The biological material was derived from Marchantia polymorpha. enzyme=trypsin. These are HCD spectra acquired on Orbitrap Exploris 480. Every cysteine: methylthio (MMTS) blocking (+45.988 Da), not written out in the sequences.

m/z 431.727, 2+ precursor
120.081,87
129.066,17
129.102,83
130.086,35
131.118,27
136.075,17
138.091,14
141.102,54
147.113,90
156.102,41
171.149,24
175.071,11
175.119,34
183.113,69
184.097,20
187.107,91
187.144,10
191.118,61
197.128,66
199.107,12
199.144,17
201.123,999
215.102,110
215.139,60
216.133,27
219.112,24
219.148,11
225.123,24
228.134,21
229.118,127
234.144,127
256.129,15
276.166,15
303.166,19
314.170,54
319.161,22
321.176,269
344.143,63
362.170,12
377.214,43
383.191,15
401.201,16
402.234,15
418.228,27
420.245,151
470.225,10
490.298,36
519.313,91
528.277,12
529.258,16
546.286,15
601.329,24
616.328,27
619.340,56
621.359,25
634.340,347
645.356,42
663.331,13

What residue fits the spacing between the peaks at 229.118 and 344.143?
That is a gap of 115.025, so it matches aspartate (D) (residue mass 115.027).

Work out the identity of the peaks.
147.113 → y1 +K
234.144 → y2 +S
321.176 → y3 +S
420.245 → y4 +V
519.313 → y5 +V
634.340 → y6 +D
229.118 → b2 +DL
344.143 → b3 +D
129.102 → y1-H2O
130.086 → y1-NH3
216.133 → y2-H2O
303.166 → y3-H2O
402.234 → y4-H2O
616.328 → y6-H2O
201.123 → a2
171.149 → int(VV-CO)
175.071 → int(SS)
187.107 → int(VS)
199.144 → int(VV)
215.102 → int(DV)
314.170 → int(DVV)
401.201 → int(DVVS)

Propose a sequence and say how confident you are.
{"DLDVVSSK": 0.99}

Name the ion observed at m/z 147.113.
Peak at m/z 147.113, assigned y1: the last residue (K), charge 1+.

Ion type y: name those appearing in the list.
y1, y2, y3, y4, y5 and y6.

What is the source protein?
Uncharacterized protein (AXG93_938s1040, A0A176VRJ9), residues 1461 to 1468; it is shared, with other genes numbering 1.

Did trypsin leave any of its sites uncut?
None.